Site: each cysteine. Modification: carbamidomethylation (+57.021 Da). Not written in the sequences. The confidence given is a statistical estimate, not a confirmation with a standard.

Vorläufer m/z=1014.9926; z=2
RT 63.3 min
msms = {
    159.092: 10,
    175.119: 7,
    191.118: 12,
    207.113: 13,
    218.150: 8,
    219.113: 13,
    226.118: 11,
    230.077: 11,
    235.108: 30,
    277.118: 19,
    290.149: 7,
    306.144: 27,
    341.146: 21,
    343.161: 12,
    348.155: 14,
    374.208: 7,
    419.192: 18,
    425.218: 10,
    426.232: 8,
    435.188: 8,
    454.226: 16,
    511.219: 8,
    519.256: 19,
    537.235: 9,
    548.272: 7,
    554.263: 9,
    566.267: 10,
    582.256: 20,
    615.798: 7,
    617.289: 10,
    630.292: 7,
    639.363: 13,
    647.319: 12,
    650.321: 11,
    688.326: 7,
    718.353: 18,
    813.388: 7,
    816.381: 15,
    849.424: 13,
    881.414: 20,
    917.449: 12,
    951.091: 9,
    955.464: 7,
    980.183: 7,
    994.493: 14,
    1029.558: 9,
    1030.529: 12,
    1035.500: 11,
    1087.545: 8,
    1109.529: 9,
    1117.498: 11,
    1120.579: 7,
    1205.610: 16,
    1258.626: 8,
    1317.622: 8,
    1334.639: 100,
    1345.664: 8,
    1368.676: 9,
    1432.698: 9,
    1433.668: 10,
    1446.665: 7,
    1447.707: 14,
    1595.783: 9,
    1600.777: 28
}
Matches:
#1 YAAFEIPQDIYAQWDAK | 0.99
Modified residues: none
Mass error: +3.8 ppm
Intensity explained: 51%
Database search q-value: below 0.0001
Neutral mass: 2027.971 Da
Order not shown by the fragments: Y1-A2, F4-E5, P7-Q8, W14-D15, A16-K17
Annotation: 1334.64 y11, 235.11 b2, 306.14 b3, 341.15 PQD internal, 582.26 b5, 881.41 y7, 519.26 y4, 718.35 y6, 419.19 AAFE internal, 454.23 IPQD internal, 348.16 AFE internal, 994.49 y8, 1447.71 y12, 207.11 a2, 647.32 y5, 617.29 PQDIY internal, 159.09 imm. W, 554.26 a5, 1109.53 y9, 1317.62 y11-NH3, 218.15 y2, 630.29 y5-NH3, 290.15 AAF internal, 688.33 PQDIYA internal

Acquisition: Cleaved with trypsin. Fragmentation was carried out by HCD, with Q Exactive HF as the instrument.